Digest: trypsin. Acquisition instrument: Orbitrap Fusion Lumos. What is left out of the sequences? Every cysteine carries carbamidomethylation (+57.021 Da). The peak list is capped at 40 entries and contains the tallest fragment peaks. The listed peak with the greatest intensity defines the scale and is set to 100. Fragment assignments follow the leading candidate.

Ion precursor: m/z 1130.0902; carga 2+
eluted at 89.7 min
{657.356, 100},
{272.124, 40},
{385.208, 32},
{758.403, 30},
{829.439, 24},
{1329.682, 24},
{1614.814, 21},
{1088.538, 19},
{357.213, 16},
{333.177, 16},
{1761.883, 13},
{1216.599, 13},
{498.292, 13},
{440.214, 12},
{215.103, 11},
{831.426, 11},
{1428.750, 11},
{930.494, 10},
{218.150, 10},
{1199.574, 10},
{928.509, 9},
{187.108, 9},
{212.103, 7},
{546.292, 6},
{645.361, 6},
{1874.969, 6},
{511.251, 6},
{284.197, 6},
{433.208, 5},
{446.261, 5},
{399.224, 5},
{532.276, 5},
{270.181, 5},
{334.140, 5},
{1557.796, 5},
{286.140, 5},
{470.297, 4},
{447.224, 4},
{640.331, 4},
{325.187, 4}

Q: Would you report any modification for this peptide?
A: No reportable modification.

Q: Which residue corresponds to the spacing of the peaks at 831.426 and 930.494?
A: Spacing 99.068 -> valine (V), residue mass 99.068.

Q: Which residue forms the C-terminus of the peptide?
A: It is lysine (K).

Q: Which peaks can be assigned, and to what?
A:
  187.108 a2
  212.103 int(PN)
  215.103 b2
  218.150 y2
  270.181 int(VGI)
  272.124 b3
  284.197 int(GIL)
  286.140 int(GEV)
  325.187 int(PNI)
  333.177 y3
  334.140 int(FGE)
  357.213 a4
  385.208 b4
  399.224 int(GEVL)
  433.208 int(FGEV)
  440.214 int(PNID)
  446.261 y4
  447.224 int(LFGE)
  470.297 a5
  498.292 b5
  511.251 int(PNIDA)
  640.331 y6-NH3
  645.361 b6
  657.356 y6
  758.403 y7
  829.439 y8
  831.426 b8
  928.509 y9
  930.494 b9
  1088.538 y10
  1199.574 y11-NH3
  1216.599 y11
  1329.682 y12
  1428.750 y13
  1557.796 y14
  1614.814 y15
  1761.883 y16
  1874.969 y17

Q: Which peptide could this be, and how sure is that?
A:
- DVGILFGEVLQCVATPNIDAK (0.99)

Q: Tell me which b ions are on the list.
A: b2, b3, b4, b5, b6, b8 and b9.

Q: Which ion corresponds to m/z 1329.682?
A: m/z 1329.682 is labelled y12, which refers to the last 12 residues (LQCVATPNIDAK), charge 1+.

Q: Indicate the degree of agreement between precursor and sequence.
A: With a calculated m/z of 1130.0881, the error comes to +1.8 ppm.

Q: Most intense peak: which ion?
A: The ion observed at m/z 657.356 is y6. It represents the last 6 residues (PNIDAK), charge 1+.